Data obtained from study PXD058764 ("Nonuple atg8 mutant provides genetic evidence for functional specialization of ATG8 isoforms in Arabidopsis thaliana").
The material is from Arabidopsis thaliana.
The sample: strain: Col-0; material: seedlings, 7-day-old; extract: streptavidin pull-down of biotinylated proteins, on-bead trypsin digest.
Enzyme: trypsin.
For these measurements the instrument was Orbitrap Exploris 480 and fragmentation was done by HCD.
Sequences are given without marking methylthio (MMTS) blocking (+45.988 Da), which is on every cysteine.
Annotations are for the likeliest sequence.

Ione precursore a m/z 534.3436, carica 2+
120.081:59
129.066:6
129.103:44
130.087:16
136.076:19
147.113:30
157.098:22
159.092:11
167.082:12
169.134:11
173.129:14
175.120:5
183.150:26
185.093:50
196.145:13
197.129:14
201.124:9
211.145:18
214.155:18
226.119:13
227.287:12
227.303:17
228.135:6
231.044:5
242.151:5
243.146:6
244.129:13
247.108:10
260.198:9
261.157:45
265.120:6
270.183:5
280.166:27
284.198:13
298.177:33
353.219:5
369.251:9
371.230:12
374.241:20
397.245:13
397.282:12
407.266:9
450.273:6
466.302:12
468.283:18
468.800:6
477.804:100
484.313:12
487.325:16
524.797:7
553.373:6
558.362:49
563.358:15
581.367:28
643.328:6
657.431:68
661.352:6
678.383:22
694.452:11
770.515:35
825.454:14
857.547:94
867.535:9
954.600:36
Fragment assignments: y1+ +K 147.113, y2+ +N 261.157, y3+ +I 374.241, y4+ +L 487.325, y5+ +A 558.362, y6+ +V 657.431, y7+ +I 770.515, y8+ +S 857.547, y9+ +P 954.600, y9++ 477.804, b2+ +IP 211.145, b3+ +S 298.177, b6+ +IVA 581.367, b7+ +L 694.452, y1-H2O+ 129.103, y1-NH3+ 130.087, y2-H2O+ 243.146, y2-NH3+ 244.129, y9-H2O++ 468.800, b3-H2O+ 280.166, b6-H2O+ 563.358, a2+ 183.150, a3+ 270.183, a6+ 553.373, internal-PS-CO 157.098, internal-PS-H2O 167.082, internal-SI-CO 173.129, internal-PS 185.093, internal-SI 201.124, internal-IN 228.135, internal-IVA 284.198, internal-SIVA 371.230, internal-PSIV 397.245, internal-IVAL 397.282, internal-PSIVA 468.283
Rank 1: IPSIVALINK (prob. 99%)
Mods: none; Elemental formula: C50H90N12O13; Theoretical neutral mass: 1066.6750 Da; Mass error: -2.2 ppm; Share of listed intensity explained: 73%; Protein match: Phragmoplastin DRP1C (DRP1C, Q8LF21); Protein positions: 300-309; Taxon: Arabidopsis thaliana; Precursor neutral mass: 1066.673 Da; Residues whose order the peaks leave open: none